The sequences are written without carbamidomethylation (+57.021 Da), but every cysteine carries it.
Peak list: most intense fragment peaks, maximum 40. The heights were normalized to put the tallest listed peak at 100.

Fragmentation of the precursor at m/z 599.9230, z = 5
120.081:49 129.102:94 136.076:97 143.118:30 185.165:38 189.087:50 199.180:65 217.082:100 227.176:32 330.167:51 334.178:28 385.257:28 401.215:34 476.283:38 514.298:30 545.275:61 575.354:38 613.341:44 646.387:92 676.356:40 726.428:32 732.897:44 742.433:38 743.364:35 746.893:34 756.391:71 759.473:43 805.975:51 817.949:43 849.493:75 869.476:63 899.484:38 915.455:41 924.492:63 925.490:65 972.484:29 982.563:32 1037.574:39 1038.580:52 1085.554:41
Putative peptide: KAGGSINDTQLIYGIIVDKEVVHPGM(+15.99)PK
Confidence: 0.90
Elemental formula: C133H219N35O41S | Monoisotopic mass: 2994.5848 Da | Precursor mass error: -2.1 ppm | Matched intensity: 34% | Measured neutral mass: 2994.579 Da | Order not shown by the fragments: K1-S5, N7-D8, T9-Q10, G14-I15, V17-H23, P24-K28
Peak identities: imm Y (136.076); y1-H2O (129.102); y5 (545.275); b3-H2O^2 (120.081); y13^2 (732.897); y15^2 (817.949); b11 (1085.554); y12^2 (676.356); y16^2 (899.484); b8 (743.364); b5 (401.215); b6 (514.298); b10 (972.484); int. IYG (334.178)

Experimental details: Recorded for this sample: organism: Metallosphaera javensis and Candidatus Micrarchaeota ARM-1; material: whole cells; treatment: co-culture with symbiont ARM-1. Protease for the digest: trypsin. How were the spectra acquired? On Orbitrap Exploris 480, using HCD.